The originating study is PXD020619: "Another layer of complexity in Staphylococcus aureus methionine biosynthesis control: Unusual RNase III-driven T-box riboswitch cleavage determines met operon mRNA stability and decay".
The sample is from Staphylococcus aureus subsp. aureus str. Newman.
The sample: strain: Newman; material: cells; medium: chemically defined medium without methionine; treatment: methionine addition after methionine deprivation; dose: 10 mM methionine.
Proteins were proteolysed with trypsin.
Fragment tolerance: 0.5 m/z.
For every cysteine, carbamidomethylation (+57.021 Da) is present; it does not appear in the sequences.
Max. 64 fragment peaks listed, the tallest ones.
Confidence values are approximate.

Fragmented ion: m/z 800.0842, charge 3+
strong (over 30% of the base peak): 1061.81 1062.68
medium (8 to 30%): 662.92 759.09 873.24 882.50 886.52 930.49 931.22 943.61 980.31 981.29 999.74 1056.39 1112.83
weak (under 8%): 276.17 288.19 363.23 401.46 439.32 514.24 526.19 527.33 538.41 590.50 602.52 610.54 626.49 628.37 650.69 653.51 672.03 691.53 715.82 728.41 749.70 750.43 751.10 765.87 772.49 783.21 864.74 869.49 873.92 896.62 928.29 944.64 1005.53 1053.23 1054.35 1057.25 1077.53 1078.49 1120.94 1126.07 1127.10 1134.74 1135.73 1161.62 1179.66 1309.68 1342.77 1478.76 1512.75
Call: YAYQNEIPVTYLGNGSNIIIR
Confidence: high
PTMs: none
Formula: C109H168N28O33
Mass error: -0.9 ppm
Explained intensity: 31%
Backbone bonds with an ion: 11 of 20
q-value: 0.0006
Protein's organism: Staphylococcus aureus
Stretches of unproven order: Y1-Q4, N5-I7, P8-T10, G15-S16, N17-I18
Peaks accounted for:
- 288.19: y2+
- 401.46: y3+
- 526.19: b4+
- 628.37: y5+
- 662.92: b11-H2O++
- 672.03: b11++
- 728.41: b12++
- 759.09: y14++
- 772.49: y7+
- 869.49: y8-NH3+
- 882.50: b7+
- 886.52: y8+
- 943.61: y9+
- 944.64: y9+ iso1
- 999.74: b18++
- 1056.39: b19++
- 1112.83: b20++
- 1161.62: b10-H2O+
- 1179.66: b10+
- 1342.77: b11+
- 1512.75: b13+